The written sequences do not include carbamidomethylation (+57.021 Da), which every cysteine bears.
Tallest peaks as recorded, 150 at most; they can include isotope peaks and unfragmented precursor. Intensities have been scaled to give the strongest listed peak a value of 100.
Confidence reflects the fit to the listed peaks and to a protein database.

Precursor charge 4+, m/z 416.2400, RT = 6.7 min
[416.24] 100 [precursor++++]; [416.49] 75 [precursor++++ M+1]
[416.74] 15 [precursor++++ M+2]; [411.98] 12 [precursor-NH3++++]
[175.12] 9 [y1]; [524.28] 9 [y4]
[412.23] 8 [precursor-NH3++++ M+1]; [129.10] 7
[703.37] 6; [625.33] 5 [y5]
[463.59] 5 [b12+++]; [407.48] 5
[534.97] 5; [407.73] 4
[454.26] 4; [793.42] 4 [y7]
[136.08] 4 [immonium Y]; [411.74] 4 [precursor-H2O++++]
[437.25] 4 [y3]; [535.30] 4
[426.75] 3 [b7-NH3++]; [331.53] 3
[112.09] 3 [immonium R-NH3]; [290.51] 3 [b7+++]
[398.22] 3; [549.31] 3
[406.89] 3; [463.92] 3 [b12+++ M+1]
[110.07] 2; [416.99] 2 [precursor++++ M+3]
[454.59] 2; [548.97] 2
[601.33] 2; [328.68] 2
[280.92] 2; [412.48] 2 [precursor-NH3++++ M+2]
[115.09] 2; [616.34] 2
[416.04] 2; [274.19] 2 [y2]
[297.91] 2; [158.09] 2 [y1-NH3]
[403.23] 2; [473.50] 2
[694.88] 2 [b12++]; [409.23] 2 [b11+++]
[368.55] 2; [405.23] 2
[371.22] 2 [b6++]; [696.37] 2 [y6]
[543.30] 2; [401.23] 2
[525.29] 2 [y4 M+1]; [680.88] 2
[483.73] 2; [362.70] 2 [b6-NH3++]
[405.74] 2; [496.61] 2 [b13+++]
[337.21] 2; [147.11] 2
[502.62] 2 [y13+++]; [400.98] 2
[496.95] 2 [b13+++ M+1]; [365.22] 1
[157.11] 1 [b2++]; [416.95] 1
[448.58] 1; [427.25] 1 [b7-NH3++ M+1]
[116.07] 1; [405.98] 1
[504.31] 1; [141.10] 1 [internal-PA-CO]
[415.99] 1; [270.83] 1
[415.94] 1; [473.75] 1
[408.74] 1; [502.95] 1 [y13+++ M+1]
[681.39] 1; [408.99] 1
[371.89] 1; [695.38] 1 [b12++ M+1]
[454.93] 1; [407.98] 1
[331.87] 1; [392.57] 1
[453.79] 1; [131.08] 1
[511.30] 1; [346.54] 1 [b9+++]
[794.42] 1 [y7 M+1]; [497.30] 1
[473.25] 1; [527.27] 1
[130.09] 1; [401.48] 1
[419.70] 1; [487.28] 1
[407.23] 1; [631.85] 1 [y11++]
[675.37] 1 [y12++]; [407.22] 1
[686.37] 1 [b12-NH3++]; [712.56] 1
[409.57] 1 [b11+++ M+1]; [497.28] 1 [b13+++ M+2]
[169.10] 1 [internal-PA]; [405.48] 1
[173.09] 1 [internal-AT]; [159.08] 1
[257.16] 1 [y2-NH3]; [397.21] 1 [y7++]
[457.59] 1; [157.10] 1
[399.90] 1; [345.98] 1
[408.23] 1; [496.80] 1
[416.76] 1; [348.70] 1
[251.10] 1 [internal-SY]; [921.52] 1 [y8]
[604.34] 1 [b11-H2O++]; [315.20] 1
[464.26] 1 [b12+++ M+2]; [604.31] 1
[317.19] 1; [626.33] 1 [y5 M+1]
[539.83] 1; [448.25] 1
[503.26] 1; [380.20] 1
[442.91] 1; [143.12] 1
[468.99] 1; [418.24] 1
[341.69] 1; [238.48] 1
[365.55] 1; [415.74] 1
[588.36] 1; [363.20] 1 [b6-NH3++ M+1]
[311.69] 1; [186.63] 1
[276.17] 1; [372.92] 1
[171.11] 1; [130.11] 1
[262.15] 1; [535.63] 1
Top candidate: RRSGQRKPATSYVR (0.99)
Chemical formula: C69H120N28O20
Organism: Homo sapiens
Precursor neutral mass: 1660.931 Da
Order taken from the database: G4-R6

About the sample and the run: Sample species: Homo sapiens. The sample: strain: HEK293; material: cells; fraction: 07. The peptides result from digestion with trypsin. Fragmentation | HCD.